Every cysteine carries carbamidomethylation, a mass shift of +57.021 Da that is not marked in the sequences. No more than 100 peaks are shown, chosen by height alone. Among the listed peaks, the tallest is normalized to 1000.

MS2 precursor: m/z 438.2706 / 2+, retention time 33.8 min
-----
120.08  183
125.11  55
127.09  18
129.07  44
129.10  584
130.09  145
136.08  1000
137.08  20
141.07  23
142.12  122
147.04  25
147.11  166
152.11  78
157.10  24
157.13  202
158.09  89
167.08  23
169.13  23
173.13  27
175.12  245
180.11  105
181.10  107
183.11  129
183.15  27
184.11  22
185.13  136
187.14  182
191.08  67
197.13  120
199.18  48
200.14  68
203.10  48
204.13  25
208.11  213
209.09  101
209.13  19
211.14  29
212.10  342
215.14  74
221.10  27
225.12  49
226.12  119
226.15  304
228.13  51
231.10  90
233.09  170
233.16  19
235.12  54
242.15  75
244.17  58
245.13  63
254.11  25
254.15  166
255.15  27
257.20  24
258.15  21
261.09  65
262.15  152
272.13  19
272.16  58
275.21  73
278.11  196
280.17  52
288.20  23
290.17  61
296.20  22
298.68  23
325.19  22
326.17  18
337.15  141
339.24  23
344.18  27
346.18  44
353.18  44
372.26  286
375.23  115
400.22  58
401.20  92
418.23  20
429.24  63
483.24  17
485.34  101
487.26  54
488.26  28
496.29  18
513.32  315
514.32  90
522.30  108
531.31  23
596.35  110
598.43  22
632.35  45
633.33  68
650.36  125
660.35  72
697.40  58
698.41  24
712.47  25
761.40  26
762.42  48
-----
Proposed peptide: YNILPKK
P(correct): 0.99
Modifications: none
Formula: C42H70N10O10
Precursor mass error: -1.1 ppm
Explained intensity: 29%
Bonds covered: 6 of 6
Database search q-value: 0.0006
From protein: Alpha-2-macroglobulin (A2M, Q7SIH1)
Residues: 1367-1373
Residues whose order the peaks leave open: none
Explained peaks: immonium Y 136.08, y(1)-H2O 129.10, y(3) 372.26, b(2) 278.11, y(1) 147.11, y(1)-NH3 130.09, y(4) 485.34, y(2) 275.21, b(2)-NH3 261.09, y(6) 712.47, y(2)-H2O 257.20, LPK internal 339.24, y(5) 598.43, immonium Y 13C 137.08

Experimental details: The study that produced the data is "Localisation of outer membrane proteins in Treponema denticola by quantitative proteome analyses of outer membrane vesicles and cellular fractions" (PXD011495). In terms of species, the sample is from Treponema denticola ATCC 35405. Sample details: strain: ATCC 35405. Digestion protease: trypsin. Which instrument? Q Exactive.